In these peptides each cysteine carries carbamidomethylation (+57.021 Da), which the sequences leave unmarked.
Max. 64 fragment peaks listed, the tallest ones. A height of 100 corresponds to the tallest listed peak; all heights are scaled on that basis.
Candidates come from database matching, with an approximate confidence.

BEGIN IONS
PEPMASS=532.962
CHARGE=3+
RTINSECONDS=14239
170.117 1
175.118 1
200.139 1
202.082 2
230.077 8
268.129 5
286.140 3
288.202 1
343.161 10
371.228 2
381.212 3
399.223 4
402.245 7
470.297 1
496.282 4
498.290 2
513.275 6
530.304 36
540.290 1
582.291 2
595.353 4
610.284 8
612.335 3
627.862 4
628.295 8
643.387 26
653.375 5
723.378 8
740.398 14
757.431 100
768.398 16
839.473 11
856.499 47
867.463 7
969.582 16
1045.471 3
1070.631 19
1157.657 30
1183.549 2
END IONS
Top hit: NDIPSTLVNIQNLR
ID confidence: confident, 99%
Other contenders: none in contention
PTMs: none | Share of listed intensity explained: 86% | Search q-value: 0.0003 | Protein: Leucine-rich repeat-containing N-terminal plant-type domain-containing protein (PHYPA_005116, A0A2K1KWH1) | Residues: 149-162 | Organism: Physcomitrium patens | Precursor neutral mass: 1595.864 Da | Order not shown by the fragments: N1-D2
Ions assigned: 175.118 y1; 202.082 a2; 230.077 b2; 268.129 internal PST-H2O; 286.140 internal PST; 288.202 y2; 343.161 b3; 399.223 internal IPST; 402.245 y3; 498.290 internal PSTLV; 513.275 y4-NH3; 530.304 y4; 610.284 b6-H2O; 612.335 internal PSTLVN; 627.862 y11^2; 628.295 b6; 643.387 y5; 740.398 y6-NH3; 757.431 y6; 839.473 y7-NH3; 856.499 y7; 969.582 y8; 1070.631 y9; 1157.657 y10

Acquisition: The sample was prepared from Physcomitrium patens. The protein sample was treated with trypsin for digestion. Run on LTQ Orbitrap Velos.